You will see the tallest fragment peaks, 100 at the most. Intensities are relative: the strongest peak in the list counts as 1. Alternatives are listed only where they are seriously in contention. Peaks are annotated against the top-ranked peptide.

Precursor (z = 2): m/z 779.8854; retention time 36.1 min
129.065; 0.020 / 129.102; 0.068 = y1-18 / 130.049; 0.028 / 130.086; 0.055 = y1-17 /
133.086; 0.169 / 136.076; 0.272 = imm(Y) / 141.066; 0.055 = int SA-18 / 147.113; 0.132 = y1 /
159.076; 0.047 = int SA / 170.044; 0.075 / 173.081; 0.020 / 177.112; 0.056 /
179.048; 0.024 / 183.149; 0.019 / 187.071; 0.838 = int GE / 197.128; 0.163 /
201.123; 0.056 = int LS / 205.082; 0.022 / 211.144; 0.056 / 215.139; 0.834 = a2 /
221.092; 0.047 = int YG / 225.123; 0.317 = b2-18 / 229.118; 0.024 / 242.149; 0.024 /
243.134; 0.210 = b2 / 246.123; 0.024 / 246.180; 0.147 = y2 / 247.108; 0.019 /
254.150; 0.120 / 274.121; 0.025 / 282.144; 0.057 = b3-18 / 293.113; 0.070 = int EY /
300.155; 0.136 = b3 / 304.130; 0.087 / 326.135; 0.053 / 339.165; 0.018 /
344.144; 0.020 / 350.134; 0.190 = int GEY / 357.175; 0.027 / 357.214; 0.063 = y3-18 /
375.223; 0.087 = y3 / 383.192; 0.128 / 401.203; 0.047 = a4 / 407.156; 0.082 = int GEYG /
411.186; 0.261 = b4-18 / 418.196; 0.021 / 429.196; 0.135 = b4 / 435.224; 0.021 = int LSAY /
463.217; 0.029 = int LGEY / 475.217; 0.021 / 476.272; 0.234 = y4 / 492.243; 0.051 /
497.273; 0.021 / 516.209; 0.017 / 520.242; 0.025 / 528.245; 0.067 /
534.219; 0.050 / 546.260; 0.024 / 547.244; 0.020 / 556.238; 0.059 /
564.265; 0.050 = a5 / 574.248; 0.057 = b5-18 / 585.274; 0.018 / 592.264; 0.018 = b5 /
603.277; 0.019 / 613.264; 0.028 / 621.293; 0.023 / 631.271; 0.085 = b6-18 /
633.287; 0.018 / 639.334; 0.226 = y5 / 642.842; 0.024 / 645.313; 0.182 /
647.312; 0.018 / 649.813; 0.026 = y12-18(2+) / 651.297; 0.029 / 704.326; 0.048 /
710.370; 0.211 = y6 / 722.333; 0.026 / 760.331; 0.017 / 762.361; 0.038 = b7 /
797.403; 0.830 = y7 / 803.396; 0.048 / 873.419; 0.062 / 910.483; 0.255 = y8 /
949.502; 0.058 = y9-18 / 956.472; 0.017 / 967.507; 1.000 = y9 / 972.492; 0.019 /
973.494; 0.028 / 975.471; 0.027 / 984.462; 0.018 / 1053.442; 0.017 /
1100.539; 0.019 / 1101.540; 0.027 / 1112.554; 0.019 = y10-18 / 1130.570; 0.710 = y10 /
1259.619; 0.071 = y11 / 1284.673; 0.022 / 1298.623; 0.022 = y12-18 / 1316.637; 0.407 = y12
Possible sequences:
1. ELGEYGLSAYTEVK [secure, 99%]
Mods: none | Theoretical neutral mass: 1557.7563 Da | Mass error: -0.0 ppm | Matched intensity: 78% | Protein: Aldehyde dehydrogenase domain-containing protein (NEZAVI_LOCUS14082, A0A9P0HQM2) | Protein positions: 935-948 | Observed mass: 1557.756 Da
Probably co-isolated: EVDLQVIDPNVC[+57.0215]R (2+), giving 229.118 [b2]; 344.144 [b3]; 645.313 [y5]; 873.419 [y7]; 972.492 [y8]

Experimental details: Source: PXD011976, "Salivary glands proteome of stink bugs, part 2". The sample was taken from Nezara viridula. Protease used: trypsin. Instrument | Q Exactive Plus.